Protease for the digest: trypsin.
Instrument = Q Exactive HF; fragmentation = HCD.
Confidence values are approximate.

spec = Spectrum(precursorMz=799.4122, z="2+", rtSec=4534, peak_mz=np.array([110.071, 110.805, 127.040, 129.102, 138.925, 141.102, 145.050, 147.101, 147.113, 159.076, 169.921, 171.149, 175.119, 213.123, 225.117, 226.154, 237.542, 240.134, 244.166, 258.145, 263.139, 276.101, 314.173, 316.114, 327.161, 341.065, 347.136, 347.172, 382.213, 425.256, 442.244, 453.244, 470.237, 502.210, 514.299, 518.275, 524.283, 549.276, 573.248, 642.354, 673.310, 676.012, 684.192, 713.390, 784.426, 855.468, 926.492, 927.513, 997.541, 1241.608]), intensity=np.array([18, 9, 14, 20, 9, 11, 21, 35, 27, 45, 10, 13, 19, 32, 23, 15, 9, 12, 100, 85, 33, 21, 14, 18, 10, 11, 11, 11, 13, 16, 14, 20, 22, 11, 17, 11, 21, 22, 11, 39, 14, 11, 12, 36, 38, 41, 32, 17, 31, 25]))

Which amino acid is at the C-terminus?
Lysine, written K.

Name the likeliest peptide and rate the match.
SAVVDEAAAAAGAGGGVPK
Assignment confidence: confident
Next best: none

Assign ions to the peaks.
129.102 (y1-H2O); 147.113 (y1); 159.076 (b2); 226.154 (y2-H2O); 240.134 (b3-H2O); 244.166 (y2); 258.145 (b3); 314.173 (int VVD); 316.114 (int DEA); 514.299 (y6); 642.354 (y8); 713.390 (y9); 784.426 (y10); 855.468 (y11); 926.492 (y12); 997.541 (y13); 1241.608 (y15)